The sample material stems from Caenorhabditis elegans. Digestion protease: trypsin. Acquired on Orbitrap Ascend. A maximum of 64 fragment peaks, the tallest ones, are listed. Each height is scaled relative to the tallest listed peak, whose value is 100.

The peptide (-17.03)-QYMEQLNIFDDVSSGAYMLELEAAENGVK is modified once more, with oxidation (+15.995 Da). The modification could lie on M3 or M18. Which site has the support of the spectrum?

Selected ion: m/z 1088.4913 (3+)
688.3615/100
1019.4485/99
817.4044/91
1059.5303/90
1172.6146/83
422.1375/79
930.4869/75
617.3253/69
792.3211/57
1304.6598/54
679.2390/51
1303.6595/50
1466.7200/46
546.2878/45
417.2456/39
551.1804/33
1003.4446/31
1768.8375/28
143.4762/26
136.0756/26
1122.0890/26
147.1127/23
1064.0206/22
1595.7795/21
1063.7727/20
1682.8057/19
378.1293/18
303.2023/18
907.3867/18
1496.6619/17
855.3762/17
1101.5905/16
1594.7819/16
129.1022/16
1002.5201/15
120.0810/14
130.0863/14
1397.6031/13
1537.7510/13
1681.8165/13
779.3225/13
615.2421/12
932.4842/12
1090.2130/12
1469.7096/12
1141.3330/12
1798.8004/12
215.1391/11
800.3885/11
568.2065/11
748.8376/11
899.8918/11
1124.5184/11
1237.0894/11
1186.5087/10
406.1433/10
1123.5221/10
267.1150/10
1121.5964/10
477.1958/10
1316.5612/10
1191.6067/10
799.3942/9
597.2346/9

M3, not M18, is consistent with b3 at 422.1375, b6 at 792.3211 and b8 at 1019.4485. The site of modification is M3; the peptide is (-17.03)-QYM(+15.99)EQLNIFDDVSSGAYMLELEAAENGVK.

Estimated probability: 0.90
Peak identities: [(147.1127, "y1"), (303.2023, "y3"), (417.2456, "y4"), (546.2878, "y5"), (617.3253, "y6"), (688.3615, "y7"), (817.4044, "y8"), (930.4869, "y9"), (1059.5303, "y10"), (1172.6146, "y11"), (1303.6595, "y12"), (1466.7200, "y13"), (1537.7510, "y14"), (1594.7819, "y15"), (1681.8165, "y16"), (1768.8375, "y17"), (422.1375, "b3"), (551.1804, "b4"), (679.2390, "b5"), (792.3211, "b6"), (1019.4485, "b8"), (129.1022, "y1-H2O"), (130.0863, "y1-NH3"), (799.3942, "y8-H2O"), (615.2421, "b5-CH4SO"), (378.1293, "int. FDD"), (477.1958, "int. FDDV"), (568.2065, "int. YM(+15.99)EQ"), (120.0810, "immonium F"), (136.0756, "immonium Y"), (1304.6598, "y12+i"), (1595.7795, "y15+i"), (1682.8057, "y16+i")]